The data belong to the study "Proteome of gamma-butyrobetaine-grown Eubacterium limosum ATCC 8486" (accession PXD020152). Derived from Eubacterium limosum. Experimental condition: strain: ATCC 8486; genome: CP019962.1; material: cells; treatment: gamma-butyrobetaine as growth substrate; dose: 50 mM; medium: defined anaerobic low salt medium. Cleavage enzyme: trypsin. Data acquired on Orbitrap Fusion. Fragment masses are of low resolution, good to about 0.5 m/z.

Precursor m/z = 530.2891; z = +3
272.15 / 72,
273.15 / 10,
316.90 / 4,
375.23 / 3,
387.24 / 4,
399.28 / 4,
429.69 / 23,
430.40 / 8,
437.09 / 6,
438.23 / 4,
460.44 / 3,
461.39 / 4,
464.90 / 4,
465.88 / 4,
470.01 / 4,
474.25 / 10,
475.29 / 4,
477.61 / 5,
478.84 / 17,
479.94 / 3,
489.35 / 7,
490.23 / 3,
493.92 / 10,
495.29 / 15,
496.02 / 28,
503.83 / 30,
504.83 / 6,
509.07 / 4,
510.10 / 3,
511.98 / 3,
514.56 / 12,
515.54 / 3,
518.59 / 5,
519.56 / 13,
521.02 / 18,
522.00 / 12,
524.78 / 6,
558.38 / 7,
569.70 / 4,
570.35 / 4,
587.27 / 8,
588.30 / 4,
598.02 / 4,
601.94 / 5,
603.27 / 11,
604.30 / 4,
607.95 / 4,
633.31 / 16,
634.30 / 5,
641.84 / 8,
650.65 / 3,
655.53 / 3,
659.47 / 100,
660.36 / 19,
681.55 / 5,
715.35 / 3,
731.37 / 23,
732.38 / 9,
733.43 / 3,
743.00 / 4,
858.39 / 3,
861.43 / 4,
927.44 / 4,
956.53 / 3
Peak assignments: y2 (272.15), y3 (387.24), y5 (633.31), y7 (858.39), y7++ (429.69), y8++ (493.92), y9++ (558.38), y10++ (607.95), b3 (375.23), b4 (474.25), b5 (603.27), b6 (731.37), b8 (956.53), b8++ (478.84), b10++ (601.94), b11++ (659.47), b4 13C (475.29), b5 13C (604.30), y5 13C (634.30), b6 13C (732.38)
First choice: KVFVEQPQVFDPR [99%]
Modified residues: none; Bond coverage: 7 of 12; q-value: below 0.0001; Residues whose order the peaks leave open: K1-F3, P7-Q8, V9-F10, P12-R13